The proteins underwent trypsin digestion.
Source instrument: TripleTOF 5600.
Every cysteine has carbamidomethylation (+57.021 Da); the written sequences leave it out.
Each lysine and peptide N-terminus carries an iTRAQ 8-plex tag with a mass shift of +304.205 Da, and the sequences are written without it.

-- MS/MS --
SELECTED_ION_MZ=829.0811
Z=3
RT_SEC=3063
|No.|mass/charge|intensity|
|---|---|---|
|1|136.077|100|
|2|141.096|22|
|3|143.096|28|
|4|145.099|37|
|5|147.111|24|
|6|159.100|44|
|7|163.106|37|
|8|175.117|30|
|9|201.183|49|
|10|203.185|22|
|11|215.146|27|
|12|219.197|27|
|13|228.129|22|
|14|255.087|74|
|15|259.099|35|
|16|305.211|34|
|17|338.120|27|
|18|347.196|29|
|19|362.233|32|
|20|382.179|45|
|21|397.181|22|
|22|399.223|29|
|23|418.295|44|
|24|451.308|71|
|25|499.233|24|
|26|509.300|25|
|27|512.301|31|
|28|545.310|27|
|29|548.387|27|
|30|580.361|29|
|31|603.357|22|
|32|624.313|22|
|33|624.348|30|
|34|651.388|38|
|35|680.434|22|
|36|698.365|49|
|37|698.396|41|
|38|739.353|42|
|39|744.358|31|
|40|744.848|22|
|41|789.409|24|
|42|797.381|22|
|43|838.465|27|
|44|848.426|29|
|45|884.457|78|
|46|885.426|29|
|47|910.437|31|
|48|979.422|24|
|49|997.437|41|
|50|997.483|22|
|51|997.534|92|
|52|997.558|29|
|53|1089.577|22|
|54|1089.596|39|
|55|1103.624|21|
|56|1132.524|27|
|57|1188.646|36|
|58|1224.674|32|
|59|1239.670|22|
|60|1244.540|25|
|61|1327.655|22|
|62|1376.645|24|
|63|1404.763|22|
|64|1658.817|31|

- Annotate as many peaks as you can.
  175.12 is y(1) +R | 512.30 is y(4) +IHS | 698.37 is y(5) +W | 884.46 is y(6) +W | 997.53 is y(7) +L | 1224.67 is y(9) +NL | 362.23 is b(1) +G | 509.30 is b(2) +F | 739.35 is b(4) +DD | 910.44 is b(6) +GN | 997.44 is b(7) +S | 382.18 is y(3)-NH3 | 1244.54 is b(9)-NH3 | 136.08 is imm. Y | 305.21 is intact tag

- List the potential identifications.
  GFDDGNSYTNLLWWIHSR
Est. probability: 99%
Alternative assignments: n/a

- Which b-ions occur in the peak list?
  b1, b2, b4, b6 and b7.